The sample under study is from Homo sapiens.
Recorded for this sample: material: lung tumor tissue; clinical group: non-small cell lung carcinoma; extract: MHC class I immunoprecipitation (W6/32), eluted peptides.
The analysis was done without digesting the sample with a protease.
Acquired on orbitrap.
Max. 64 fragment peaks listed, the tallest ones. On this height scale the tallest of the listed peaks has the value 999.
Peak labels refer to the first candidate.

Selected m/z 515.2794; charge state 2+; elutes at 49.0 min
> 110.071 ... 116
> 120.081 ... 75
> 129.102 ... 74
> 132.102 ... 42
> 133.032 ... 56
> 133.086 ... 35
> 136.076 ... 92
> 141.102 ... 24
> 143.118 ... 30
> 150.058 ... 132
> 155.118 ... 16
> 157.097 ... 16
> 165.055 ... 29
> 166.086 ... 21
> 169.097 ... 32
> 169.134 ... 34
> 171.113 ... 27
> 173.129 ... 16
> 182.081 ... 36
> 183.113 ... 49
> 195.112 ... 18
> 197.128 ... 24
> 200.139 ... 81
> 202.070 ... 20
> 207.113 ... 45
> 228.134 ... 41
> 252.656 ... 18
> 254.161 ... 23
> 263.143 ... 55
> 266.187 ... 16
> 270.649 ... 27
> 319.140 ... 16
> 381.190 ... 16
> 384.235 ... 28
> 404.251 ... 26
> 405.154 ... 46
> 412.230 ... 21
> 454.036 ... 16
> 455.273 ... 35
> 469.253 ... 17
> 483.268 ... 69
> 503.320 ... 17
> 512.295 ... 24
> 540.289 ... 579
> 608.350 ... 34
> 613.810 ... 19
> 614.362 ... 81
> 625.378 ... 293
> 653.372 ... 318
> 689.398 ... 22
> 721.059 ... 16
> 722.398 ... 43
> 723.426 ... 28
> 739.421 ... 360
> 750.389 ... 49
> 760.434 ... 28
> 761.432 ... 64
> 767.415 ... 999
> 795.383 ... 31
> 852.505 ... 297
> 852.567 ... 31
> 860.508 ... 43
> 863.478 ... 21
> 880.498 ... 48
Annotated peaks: int(GI-CO) (143.12), y1 (150.06), int(GI) (171.11), int(IN-CO) (200.14), int(IN) (228.13), b2 (254.16), y2 (263.14), b6^2 (270.65), a4 (384.24), b4 (412.23), a5 (455.27), b5 (483.27), a6 (512.30), b6 (540.29), a7 (625.38), b7 (653.37), a8 (739.42), b8-NH3 (750.39), b8 (767.42), a9 (852.51), b9-NH3 (863.48), b9 (880.50)
Hits: {"RPSAAGINLM": "near certain, 99%"}
Chemical formula: C43H76N14O13S
Calculated monoisotopic mass: 1028.5437 Da
Precursor error: +0.5 ppm
Share of listed intensity explained: 70%
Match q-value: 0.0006
Protein match: ATP-dependent RNA helicase A (DHX9, Q08211)
Location: 1140-1149
Order taken from the database: R1-P2, S3-A4